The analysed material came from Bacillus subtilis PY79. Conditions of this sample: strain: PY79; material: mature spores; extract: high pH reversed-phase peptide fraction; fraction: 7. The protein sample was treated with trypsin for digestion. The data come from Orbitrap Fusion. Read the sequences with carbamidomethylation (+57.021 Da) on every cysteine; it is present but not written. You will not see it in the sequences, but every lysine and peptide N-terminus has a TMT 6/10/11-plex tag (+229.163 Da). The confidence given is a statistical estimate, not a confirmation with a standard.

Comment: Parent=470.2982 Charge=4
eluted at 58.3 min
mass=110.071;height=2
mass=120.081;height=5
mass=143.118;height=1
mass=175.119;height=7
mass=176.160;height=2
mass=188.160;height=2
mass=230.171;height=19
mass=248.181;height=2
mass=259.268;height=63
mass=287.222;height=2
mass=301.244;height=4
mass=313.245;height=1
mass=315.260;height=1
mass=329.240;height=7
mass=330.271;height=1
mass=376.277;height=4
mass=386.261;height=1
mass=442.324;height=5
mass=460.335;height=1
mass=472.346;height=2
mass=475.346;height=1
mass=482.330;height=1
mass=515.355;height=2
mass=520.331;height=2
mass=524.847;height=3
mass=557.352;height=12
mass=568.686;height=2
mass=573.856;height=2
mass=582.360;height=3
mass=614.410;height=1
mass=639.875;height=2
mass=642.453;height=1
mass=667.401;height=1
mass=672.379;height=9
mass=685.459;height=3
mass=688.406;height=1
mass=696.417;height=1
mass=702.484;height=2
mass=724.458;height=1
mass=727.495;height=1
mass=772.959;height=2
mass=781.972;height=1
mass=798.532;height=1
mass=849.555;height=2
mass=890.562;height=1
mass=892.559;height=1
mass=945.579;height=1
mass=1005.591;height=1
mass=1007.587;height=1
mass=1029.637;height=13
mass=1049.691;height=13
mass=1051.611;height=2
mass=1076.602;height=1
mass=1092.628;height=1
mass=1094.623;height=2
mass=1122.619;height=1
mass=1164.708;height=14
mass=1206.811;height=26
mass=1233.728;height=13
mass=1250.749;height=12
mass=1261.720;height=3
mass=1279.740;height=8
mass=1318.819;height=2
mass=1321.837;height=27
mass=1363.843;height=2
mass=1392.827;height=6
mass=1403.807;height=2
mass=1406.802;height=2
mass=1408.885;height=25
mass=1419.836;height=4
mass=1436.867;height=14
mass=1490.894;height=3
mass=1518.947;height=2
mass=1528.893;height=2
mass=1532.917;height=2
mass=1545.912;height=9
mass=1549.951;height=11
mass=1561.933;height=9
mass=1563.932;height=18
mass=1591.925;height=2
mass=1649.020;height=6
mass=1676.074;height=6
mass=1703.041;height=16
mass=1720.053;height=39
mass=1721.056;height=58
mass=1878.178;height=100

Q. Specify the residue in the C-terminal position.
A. Arginine, written R.

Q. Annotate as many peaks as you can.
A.
120.081 → immonium F
175.119 → y1
230.171 → intact tag
301.244 → a1
329.240 → b1
442.324 → b2
515.355 → y2-NH3
557.352 → b3
672.379 → b4
685.459 → y4-NH3
702.484 → y4
849.555 → y5
1029.637 → b5
1206.811 → y6
1233.728 → b7
1321.837 → y7
1419.836 → y8-NH3
1436.867 → y8
1532.917 → y9-NH3
1549.951 → y9
1878.178 → p

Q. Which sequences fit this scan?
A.
- VLN(deam)DKFGIKR (prob. 99%)

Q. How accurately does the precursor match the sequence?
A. The calculated m/z is 470.3000, so the error is -3.7 ppm.

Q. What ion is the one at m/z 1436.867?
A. m/z 1436.867 is due to y8, that is, the last 8 residues (NDKFGIKR), charge 1+.